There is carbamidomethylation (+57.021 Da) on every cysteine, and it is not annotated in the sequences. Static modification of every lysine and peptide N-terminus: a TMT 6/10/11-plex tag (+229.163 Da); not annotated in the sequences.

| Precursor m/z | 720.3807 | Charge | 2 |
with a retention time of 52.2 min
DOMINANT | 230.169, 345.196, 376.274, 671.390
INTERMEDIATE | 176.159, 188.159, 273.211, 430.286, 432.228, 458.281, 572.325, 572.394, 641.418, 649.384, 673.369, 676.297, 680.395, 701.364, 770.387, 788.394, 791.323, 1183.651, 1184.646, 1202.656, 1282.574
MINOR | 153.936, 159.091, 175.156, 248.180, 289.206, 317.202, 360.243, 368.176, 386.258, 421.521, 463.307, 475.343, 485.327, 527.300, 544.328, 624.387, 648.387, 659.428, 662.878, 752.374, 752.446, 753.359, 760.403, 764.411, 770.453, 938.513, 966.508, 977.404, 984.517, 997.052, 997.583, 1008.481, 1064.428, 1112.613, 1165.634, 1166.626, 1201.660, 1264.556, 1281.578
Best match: DLNES[Phospho]PVK
Confidence in the match: very high, 99%
Molecular formula: C54[13C]8H105N12[15N]2O22P
Theoretical neutral mass: 1438.7475 Da
Error: -0.4 ppm
Explained intensity: 51%
Bonds covered: 7 of 7
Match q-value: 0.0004
Measured neutral mass: 1438.747 Da
Explained peaks:
mz,ion
230.169,cleaved tag
317.202,a1
345.196,b1
376.274,y1
430.286,a2
458.281,b2
475.343,y2
544.328,a3
572.325,b3
572.394,y3
641.418,y4-H3PO4
671.390,parent-H3PO4^2
673.369,a4
701.364,b4
770.387,b5-H3PO4
770.453,y5-H3PO4
966.508,b7-H3PO4
997.583,y7-H3PO4

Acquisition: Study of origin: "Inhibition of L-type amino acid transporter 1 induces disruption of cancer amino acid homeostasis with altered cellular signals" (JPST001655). This one is from Homo sapiens. Sample details: material: biliary tract cancer cells; strain: KKU-055; time: 30 min; extract: Fe(III)-IMAC phosphopeptide enrichment. Protease used: trypsin. Data acquired on Q Exactive.